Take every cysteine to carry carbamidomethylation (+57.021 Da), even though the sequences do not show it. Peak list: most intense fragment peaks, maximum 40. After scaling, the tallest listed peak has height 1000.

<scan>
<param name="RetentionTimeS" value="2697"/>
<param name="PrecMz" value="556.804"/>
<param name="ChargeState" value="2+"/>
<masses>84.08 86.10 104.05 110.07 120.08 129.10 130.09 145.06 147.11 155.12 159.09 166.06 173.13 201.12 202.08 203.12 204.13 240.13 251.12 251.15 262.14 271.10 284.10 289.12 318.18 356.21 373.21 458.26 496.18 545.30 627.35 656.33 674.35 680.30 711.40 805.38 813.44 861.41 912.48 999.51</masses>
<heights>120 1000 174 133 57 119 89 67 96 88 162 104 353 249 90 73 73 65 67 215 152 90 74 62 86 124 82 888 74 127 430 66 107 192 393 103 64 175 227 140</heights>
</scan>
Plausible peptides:
1. LSGGSPGVPVDK (confidence 99%)
Formula: C48H81N13O17
Cleavages seen: 6 of 11
From protein: Monofunctional C1-tetrahydrofolate synthase, mitochondrial (Mthfd1l, Q3V3R1)
Species: Mus musculus
Fragment matches: 84.08: imm. K-NH3 | 86.10: imm. L/I | 129.10: y1-H2O+ | 130.09: y1-NH3+ | 145.06: internal-SG | 147.11: y1+ | 173.13: a2+ | 201.12: b2+ | 202.08: internal-SGG | 240.13: b3-H2O+ | 262.14: y2+ | 289.12: internal-SGGS | 356.21: y7++ | 458.26: y4+ | 711.40: y7+ | 912.48: y10+ | 999.51: y11+
Apparently also in the isolation window: AIHDENPSMEGGINGK (3+, m/z 556.93): 204.13: y2+ | 318.18: y3+ | 545.30: y6+ | 674.35: y7+ | 680.30: b6+ | 805.38: y8+

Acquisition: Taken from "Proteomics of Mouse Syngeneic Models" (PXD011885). The sample is from Mus musculus. Conditions of this sample: strain: A20; tumor type: B cell lymphoma; extract: membrane-enriched fraction. The peptides come from proteins digested with trypsin. The spectra come from Q Exactive, and fragmentation was by HCD.